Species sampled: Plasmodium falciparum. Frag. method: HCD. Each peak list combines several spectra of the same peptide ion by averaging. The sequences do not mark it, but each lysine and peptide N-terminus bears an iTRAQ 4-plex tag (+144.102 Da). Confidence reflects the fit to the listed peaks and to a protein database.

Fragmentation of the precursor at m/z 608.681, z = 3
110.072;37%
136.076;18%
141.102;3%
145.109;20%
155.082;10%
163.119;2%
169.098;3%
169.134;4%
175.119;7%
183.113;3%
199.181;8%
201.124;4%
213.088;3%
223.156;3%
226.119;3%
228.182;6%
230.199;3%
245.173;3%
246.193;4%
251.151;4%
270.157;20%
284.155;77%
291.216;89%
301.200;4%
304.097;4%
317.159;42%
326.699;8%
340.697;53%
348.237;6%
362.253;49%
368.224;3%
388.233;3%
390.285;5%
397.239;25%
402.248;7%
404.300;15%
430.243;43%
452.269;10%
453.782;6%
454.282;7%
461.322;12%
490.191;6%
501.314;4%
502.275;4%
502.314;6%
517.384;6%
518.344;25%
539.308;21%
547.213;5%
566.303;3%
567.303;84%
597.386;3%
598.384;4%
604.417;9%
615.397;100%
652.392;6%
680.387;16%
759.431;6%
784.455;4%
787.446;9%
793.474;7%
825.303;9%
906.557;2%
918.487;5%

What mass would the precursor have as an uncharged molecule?
With 1.00728 as the proton mass, (m/z − 1.00728) × 3 = 1823.021 Da.

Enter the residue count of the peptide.
15 residues.

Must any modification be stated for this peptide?
No, nothing to report.

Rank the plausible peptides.
GDIHILLMGDPGVAK (confidence 0.99)

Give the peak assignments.
110.07  H immonium
145.11  whole tag
155.08  internal PG
213.09  internal DP
223.16  internal IH-CO
251.15  internal IH
284.16  b4++
291.22  y1
304.10  internal MGD
317.16  b2
340.70  b5++
362.25  y2
388.23  b6-H2O++
397.24  b6++
402.25  a3
430.24  b3
453.78  b7++
461.32  y3
501.31  y4-NH3
518.34  y4
539.31  a4
567.30  b4
615.40  y5
652.39  a5
680.39  b5
787.45  y7
793.47  b6
906.56  b7
918.49  y8

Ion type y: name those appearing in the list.
y1, y2, y3, y4, y5, y7 and y8.

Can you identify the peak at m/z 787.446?
m/z 787.446 is y7: the last 7 residues (GDPGVAK), charge 1+.

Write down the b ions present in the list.
b2, b3, b4, b5, b6 and b7.